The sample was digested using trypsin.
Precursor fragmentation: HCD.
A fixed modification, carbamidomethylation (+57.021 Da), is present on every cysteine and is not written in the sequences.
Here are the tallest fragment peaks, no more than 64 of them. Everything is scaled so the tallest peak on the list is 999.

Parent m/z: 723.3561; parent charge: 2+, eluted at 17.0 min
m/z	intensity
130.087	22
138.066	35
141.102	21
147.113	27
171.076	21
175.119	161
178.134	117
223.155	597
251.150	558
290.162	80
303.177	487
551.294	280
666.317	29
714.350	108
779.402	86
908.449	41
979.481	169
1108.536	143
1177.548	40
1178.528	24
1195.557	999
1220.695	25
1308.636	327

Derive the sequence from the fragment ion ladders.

With m/z 723.3561 and charge 2+, the precursor has a neutral mass of 1444.698 Da.

The y series goes from the C-terminus, and its starting value is water plus a proton (19.018):
y1 175.119: +156.101 = R
y? 551.294: +376.175 = residues left unassigned
y? 666.317: +115.023 = D
y? 779.402: +113.085 = L/I
y? 908.449: +129.047 = E
y? 979.481: +71.032 = A
y? 1108.536: +129.055 = E
y? 1195.557: +87.021 = S
y? 1308.636: +113.079 = L/I
Intact peptide (MH+) less the final y ion: 137.07 = H

Together the steps give HLSEAELD<376.175>R, with each open stretch written as its mass. Leu and Ile weigh the same, so both are written L.

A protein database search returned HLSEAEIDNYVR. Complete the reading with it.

The gap of 376.175 is NYV, calculated 376.175.
Calculated mass 1444.695 Da; observed 1444.698 Da.

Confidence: 99%
Peak annotations:
mz,ion
1195.557,y(10)
223.155,a(2)
251.150,b(2)
1308.636,y(11)
551.294,y(4)
979.481,y(8)
175.119,y(1)
1108.536,y(9)
714.350,parent-H2O 2+
779.402,y(6)
908.449,y(7)
1177.548,y(10)-H2O
666.317,y(5)
1178.528,y(10)-NH3